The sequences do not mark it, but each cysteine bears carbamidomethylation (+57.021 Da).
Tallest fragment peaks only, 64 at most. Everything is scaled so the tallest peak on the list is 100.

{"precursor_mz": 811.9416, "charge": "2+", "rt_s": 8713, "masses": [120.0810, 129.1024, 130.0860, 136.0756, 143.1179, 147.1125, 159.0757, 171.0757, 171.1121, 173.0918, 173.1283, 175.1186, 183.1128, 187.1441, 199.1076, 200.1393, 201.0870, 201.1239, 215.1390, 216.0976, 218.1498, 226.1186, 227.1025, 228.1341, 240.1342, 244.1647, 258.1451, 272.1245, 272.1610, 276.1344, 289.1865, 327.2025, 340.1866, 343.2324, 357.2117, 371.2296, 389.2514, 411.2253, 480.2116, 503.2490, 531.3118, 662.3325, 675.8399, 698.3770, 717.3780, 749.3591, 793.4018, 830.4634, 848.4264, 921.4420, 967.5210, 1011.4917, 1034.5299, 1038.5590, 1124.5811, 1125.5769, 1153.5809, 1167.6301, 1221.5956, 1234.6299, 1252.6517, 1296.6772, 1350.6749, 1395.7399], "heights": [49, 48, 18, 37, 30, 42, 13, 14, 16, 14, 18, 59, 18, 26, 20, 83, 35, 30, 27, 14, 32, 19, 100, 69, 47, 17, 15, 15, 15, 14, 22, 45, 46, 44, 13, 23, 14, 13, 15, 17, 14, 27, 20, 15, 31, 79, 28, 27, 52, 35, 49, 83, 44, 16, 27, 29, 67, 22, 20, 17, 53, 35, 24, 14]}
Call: NLVESLHIADEIAAK - 0.99
Mods: none; Chemical formula: C71H119N19O24; Explained intensity: 30%; Neutral mass: 1621.869 Da
Peak labels: 129.1024 -> y1-H2O; 130.0860 -> y1-NH3; 147.1125 -> y1; 200.1393 -> a2; 201.1239 -> y2-NH3; 218.1498 -> y2; 228.1341 -> b2; 272.1610 -> y3-NH3; 289.1865 -> y3; 327.2025 -> b3; 531.3118 -> y5; 698.3770 -> y13(2+); 717.3780 -> y7; 830.4634 -> y8; 967.5210 -> y9; 1167.6301 -> y11; 1296.6772 -> y12; 1395.7399 -> y13

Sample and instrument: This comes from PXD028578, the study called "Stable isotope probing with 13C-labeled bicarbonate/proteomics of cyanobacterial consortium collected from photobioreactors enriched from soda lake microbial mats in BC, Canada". Conditions of this sample: organism: cyanobacterial consortium (Candidatus Phormidium alkaliphilum with heterotrophic bacteria); material: cell pellet; treatment: 13C-bicarbonate (2% 13C); setting: stirred photobioreactor, 16:8 h light:dark. Proteins were subjected to digestion with trypsin. Acquisition details: instrument Q Exactive, fragmentation HCD.